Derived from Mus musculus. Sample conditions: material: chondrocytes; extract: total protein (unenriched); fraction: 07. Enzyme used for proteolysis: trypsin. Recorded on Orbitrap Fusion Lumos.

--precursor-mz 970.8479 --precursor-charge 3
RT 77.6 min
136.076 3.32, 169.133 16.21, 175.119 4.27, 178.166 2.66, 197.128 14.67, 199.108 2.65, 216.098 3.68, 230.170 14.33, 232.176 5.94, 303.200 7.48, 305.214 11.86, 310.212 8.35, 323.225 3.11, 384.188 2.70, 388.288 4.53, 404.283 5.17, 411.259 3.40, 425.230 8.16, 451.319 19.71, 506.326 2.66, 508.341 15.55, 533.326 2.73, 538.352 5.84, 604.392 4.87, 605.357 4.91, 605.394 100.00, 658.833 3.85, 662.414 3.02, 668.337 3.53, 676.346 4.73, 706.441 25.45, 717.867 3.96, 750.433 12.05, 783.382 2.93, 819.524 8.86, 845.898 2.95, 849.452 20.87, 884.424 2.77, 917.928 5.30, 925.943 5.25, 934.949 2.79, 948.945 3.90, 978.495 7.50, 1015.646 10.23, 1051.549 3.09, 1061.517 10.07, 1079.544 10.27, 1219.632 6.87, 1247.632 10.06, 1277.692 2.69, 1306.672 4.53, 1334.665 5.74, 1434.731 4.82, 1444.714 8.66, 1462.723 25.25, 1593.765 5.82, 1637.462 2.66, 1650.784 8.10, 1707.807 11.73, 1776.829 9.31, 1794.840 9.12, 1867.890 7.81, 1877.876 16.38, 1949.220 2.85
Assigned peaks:
169.133	int. PV-CO
197.128	int. PV
199.108	int. TP
216.098	int. SQ
303.200	y3^2
305.214	tag ion
310.212	int. PVL
384.188	int. PASQ
411.259	int. TPVL
425.230	b4^2
451.319	y1
508.341	y2
605.394	y3
658.833	b9-H2O^2
706.441	y4
819.524	y5
845.898	b13-NH3^2
849.452	b4
978.495	b5
1015.646	y7
1051.549	a6
1079.544	b6
1219.632	a8
1247.632	b8
1306.672	a9
1334.665	b9
1434.731	a10
1444.714	b10-H2O
1462.723	b10
1593.765	b11
1650.784	b12
1707.807	b13
1776.829	b14-H2O
1794.840	b14
1877.876	b15-H2O
Best match: (+304.21)-SRWDETPASQMGGSTPVLTPGK(+304.21)
Estimated confidence: 99%
Other candidates: none
Modifications: a TMTpro tag on the N-terminus and a TMTpro tag on K22
Molecular formula: C114[13C]14H206N30[15N]4O40S
Calculated mass: 2909.5202 Da
Mass error: +0.6 ppm
Explained intensity: 76%
Backbone bonds with an ion: 16 of 21
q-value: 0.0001
Protein match: Splicing factor 3B subunit 1 (Sf3b1, Q99NB9)
Residues the ladder does not order: S1-D4, P7-A8, P16-V17